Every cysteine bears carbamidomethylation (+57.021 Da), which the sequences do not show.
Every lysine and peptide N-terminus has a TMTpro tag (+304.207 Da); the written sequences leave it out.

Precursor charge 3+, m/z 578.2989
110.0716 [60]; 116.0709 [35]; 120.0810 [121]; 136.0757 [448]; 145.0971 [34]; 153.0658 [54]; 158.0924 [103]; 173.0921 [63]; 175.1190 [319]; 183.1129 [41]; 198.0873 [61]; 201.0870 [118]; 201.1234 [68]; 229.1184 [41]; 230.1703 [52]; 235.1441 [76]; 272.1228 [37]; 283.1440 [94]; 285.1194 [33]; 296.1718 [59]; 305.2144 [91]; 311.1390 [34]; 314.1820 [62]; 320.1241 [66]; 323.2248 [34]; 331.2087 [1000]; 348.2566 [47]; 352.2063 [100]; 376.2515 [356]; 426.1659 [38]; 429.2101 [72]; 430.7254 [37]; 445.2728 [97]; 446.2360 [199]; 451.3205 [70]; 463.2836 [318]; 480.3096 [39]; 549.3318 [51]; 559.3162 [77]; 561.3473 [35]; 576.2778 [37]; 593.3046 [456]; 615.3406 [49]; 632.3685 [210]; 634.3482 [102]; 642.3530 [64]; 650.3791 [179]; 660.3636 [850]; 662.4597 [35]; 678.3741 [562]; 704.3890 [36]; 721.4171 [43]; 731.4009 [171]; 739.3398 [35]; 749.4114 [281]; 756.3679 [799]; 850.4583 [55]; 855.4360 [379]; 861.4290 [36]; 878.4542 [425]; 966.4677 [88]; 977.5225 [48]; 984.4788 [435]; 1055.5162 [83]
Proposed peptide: ASNTAEVYFDGVR
Probability correct: 99%
Modifications: only the fixed ones | Formula: C70[13C]7H118N18[15N]2O25 | Theoretical neutral mass: 1731.8753 Da | Precursor error: -0.2 ppm | Explained intensity: 87% | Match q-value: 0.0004 | Protein: Very long-chain specific acyl-CoA dehydrogenase, mitochondrial (ACADVL, A0A9F2RBI8) | Protein positions: 317-329 | Species: Python bivittatus | Precursor neutral mass: 1731.875 Da
Peak identities:
110.0716 [60] = ?; 116.0709 [35] = ?; 120.0810 [121] = imm. F; 136.0757 [448] = imm. Y; 145.0971 [34] = internal TA-28; 153.0658 [54] = ?; 158.0924 [103] = y1-17; 173.0921 [63] = internal TA; 175.1190 [319] = y1; 183.1129 [41] = ?; 198.0873 [61] = ?; 201.0870 [118] = internal AE; 201.1234 [68] = internal EV-28; 229.1184 [41] = internal EV; 230.1703 [52] = ?; 235.1441 [76] = ?; 272.1228 [37] = internal DGV; 283.1440 [94] = internal YF-28; 285.1194 [33] = ?; 296.1718 [59] = ?; 305.2144 [91] = tag ion; 311.1390 [34] = internal YF; 314.1820 [62] = y3-17; 320.1241 [66] = internal FDG; 323.2248 [34] = ?; 331.2087 [1000] = y3; 348.2566 [47] = a1; 352.2063 [100] = ?; 376.2515 [356] = b1; 426.1659 [38] = internal YFD; 429.2101 [72] = y4-17; 430.7254 [37] = ?; 445.2728 [97] = b2-18; 446.2360 [199] = y4; 451.3205 [70] = ?; 463.2836 [318] = b2; 480.3096 [39] = ?; 549.3318 [51] = a3; 559.3162 [77] = b3-18; 561.3473 [35] = ?; 576.2778 [37] = y5-17; 593.3046 [456] = y5; 615.3406 [49] = ?; 632.3685 [210] = ?; 634.3482 [102] = ?; 642.3530 [64] = ?; 650.3791 [179] = a4; 660.3636 [850] = b4-18; 662.4597 [35] = ?; 678.3741 [562] = b4; 704.3890 [36] = ?; 721.4171 [43] = a5; 731.4009 [171] = b5-18; 739.3398 [35] = y6-17; 749.4114 [281] = b5; 756.3679 [799] = y6; 850.4583 [55] = a6; 855.4360 [379] = y7; 861.4290 [36] = b6-17; 878.4542 [425] = b6; 966.4677 [88] = y8-18; 977.5225 [48] = b7; 984.4788 [435] = y8; 1055.5162 [83] = y9

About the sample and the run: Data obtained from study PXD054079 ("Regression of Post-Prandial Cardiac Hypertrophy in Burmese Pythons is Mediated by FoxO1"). Source species: Python bivittatus. Conditions of this sample: material: heart ventricle tissue; mixed: pooled feeding timepoints (TMT multiplex). The peptides result from digestion with trypsin. Instrument = Q Exactive HF-X. Fragment m/z values are singly charged equivalents where a charge could be assigned, and as recorded otherwise.